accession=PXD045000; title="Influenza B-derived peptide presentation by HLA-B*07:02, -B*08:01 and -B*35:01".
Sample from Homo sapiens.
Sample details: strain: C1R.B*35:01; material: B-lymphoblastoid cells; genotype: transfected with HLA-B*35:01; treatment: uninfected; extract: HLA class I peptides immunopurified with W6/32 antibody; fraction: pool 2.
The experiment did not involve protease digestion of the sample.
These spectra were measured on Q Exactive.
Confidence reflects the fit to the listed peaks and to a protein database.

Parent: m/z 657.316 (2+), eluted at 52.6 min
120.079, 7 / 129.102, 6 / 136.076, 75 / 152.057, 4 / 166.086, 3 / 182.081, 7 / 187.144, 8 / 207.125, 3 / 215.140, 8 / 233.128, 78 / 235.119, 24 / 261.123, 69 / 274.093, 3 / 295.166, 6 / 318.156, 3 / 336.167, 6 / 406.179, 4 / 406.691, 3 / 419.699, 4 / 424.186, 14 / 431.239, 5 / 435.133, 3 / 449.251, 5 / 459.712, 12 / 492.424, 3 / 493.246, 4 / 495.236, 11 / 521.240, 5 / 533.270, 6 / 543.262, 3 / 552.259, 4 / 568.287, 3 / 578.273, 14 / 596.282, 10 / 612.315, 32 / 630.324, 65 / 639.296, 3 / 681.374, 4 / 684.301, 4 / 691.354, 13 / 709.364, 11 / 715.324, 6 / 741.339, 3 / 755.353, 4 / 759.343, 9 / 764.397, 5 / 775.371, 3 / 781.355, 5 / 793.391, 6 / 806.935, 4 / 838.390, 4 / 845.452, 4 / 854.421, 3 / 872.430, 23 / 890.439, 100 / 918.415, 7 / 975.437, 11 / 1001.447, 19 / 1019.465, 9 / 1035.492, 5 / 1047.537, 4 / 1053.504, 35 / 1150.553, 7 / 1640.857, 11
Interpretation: YPYPYPHTLY (confidence 99%)
Monoisotopic mass: 1312.6128 Da
Explained intensity: 82%
Protein: Large ribosomal subunit protein mL37 (MRPL37, Q9BZE1)
Residues: 283-292
Measured neutral mass: 1312.617 Da
Order taken from the database: none
Explained peaks:
imm(Y) 136.08
y1 182.08
int. TL-CO 187.14
int. PH-CO 207.13
int. TL 215.14
a2 233.13
int. PH 235.12
b2 261.12
y2 295.17
int. PHT-H2O 318.16
int. PHT 336.17
b3-H2O 406.18
b3 424.19
int. PHTL 449.25
b7++ 459.71
a4 493.25
int. PYPH 495.24
b4 521.24
y4 533.27
int. PYPHT 596.28
y5-H2O 612.32
y5 630.32
b5 684.30
int. PYPHTL 709.36
int. PYPYPH 755.35
y6-H2O 775.37
b6 781.36
y6 793.39
y7-H2O 872.43
y7 890.44
b7 918.42
b8-H2O 1001.45
b8 1019.47
y8-H2O 1035.49
y8 1053.50
y9 1150.55